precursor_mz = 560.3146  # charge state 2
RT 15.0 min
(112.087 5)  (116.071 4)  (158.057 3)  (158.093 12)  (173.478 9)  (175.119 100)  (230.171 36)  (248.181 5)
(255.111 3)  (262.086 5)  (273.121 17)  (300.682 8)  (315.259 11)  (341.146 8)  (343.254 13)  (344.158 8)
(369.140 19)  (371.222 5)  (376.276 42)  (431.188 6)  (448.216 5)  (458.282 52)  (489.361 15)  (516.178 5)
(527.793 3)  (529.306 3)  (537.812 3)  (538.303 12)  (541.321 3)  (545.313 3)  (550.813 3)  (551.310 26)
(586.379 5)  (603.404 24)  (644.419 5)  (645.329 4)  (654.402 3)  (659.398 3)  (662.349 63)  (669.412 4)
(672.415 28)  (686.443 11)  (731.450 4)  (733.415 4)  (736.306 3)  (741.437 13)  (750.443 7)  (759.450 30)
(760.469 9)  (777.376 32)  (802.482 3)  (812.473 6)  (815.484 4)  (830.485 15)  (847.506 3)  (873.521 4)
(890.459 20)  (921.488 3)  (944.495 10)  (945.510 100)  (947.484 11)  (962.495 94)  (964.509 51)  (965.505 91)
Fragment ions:
- 112.087: imm R-17
- 158.093: y1-17
- 175.119: y1
- 230.171: whole tag
- 273.121: y2-17
- 315.259: a1
- 343.254: b1
- 344.158: y3-17
- 431.188: y4-17
- 448.216: y4
- 458.282: b2
- 541.321: b3-18
- 551.310: precursor-18(2+)
- 644.419: a4
- 654.402: b4-18
- 662.349: y6
- 672.415: b4
- 731.450: a5
- 741.437: b5-18
- 759.450: b5
- 777.376: y7
- 812.473: b6-18
- 830.485: b6
- 945.510: b7
Candidates, best first:
1) [+229.1629]-LDTLSADR (confident)
Modifications: a TMT 6/10/11-plex tag on the N-terminus; Calculated mass: 1118.6134 Da; Precursor error: +1.1 ppm; Intensity explained: 53%; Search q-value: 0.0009; Protein: Uncharacterized protein (CHLRE_15g636250v5, A0A2K3CWH1); Protein positions: 107-114; Taxon: Chlamydomonas reinhardtii; Observed mass: 1118.615 Da

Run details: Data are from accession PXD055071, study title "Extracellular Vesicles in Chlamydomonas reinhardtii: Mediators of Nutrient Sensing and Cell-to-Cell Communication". The sample was taken from Chlamydomonas reinhardtii. Experimental condition: material: extracellular vesicles from culture medium. Enzymatic digestion was performed using trypsin. Spectra from Orbitrap Fusion, fragmentation method HCD.